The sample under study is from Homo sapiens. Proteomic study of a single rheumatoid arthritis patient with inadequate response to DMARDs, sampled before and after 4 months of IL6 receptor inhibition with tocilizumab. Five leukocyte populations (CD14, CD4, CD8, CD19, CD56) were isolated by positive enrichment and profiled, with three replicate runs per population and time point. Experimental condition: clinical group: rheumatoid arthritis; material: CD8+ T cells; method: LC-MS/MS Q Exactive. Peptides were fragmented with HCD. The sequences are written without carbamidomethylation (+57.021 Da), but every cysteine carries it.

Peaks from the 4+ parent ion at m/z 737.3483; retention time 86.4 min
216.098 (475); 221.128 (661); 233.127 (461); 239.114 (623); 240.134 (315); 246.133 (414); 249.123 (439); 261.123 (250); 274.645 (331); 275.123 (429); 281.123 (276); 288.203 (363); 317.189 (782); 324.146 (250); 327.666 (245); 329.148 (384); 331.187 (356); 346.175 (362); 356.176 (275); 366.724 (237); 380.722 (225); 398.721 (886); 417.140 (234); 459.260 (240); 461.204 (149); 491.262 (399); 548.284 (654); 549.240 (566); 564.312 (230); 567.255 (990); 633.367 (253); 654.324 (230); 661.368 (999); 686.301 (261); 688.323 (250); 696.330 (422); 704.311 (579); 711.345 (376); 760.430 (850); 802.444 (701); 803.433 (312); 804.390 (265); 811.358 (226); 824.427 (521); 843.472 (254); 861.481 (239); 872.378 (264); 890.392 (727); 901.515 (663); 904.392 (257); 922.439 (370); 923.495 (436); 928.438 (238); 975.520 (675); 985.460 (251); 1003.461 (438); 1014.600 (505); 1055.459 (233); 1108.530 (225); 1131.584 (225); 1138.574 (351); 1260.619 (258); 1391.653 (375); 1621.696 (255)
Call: YPIEHGIITNWDDMEKIWHHTFY selected as M+1 - 90%
Modified residues: none
Elemental formula: C139H189N33O37S
Theoretical neutral mass: 2944.3643 Da
Observed mass: 2945.364 Da (M+1 peak)
Interpreted peaks:
  233.127 a2
  261.123 b2
  275.123 y4-H2O²⁺
  329.148 y2
  417.140 int(WDD)
  461.204 int(WHH)
  549.240 y4-H2O
  567.255 y4
  654.324 b11-NH3²⁺
  686.301 y5-H2O
  696.330 y10²⁺
  704.311 y5
  711.345 b12-H2O²⁺
  811.358 y12²⁺
  872.378 y6-H2O
  890.392 y6
  904.392 y13²⁺
  923.495 b8
  985.460 y7-H2O
  1131.584 y8
  1138.574 b10
  1260.619 y9
  1391.653 y10
  1621.696 y12